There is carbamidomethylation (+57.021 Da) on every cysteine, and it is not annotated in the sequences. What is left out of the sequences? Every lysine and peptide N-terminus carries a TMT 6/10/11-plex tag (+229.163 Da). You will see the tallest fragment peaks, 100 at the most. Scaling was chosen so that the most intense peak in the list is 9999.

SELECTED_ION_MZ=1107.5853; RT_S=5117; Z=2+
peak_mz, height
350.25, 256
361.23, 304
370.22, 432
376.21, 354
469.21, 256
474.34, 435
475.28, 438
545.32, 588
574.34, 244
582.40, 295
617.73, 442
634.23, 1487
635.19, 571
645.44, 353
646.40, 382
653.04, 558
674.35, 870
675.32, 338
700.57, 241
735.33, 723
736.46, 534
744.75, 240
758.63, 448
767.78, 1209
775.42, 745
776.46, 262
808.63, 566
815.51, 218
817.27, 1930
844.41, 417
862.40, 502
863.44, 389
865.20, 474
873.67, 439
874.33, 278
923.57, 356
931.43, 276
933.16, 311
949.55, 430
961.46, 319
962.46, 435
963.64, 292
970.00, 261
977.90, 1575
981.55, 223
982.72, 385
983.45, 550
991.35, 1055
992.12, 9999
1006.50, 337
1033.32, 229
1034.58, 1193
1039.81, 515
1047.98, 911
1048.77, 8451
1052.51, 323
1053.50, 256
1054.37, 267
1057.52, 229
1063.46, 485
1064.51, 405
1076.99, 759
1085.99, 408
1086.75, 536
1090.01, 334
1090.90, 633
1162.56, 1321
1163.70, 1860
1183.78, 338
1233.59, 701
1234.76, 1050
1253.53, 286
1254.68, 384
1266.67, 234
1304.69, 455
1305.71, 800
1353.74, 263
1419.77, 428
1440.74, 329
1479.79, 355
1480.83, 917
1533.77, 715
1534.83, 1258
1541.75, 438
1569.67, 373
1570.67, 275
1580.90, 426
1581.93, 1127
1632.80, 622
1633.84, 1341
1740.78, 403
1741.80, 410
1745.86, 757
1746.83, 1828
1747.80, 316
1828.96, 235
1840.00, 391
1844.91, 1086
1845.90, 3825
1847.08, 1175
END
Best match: MIAETSSGGVAANDVIVHIT
Confidence in the match: 0.99
PTMs: only the fixed ones
Chemical formula: C92[13C]4H161N24[15N]O32S
Error: -0.2 ppm
Bond coverage: 18 of 19
From protein: Aldehyde dehydrogenase, dimeric NADP-preferring (ALDH3A1, P30838)
Cleavage: one end was not made by the enzyme
Peaks accounted for:
361.23,b1
370.22,y3
469.21,y4
474.34,b2
545.32,b3
582.40,y5
646.40,a4
674.35,b4
675.32,b4 isotope
775.42,b5
776.46,b5 isotope
844.41,b6-H2O
862.40,b6
931.43,b7-H2O
949.55,b7
981.55,y9
991.35,b18++
1006.50,b8
1034.58,y10-H2O
1047.98,b19++
1052.51,y10
1053.50,y10 isotope
1063.46,b9
1064.51,b9 isotope
1162.56,b10
1233.59,b11
1304.69,b12
1533.77,b14
1632.80,b15
1740.78,y18
1741.80,y18 isotope
1745.86,b16
1844.91,b17

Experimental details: The sample comes from Homo sapiens. Protease used: trypsin. Measured on Orbitrap Fusion Lumos (CID). Fragments were measured at unit resolution, so match them within 0.5 m/z.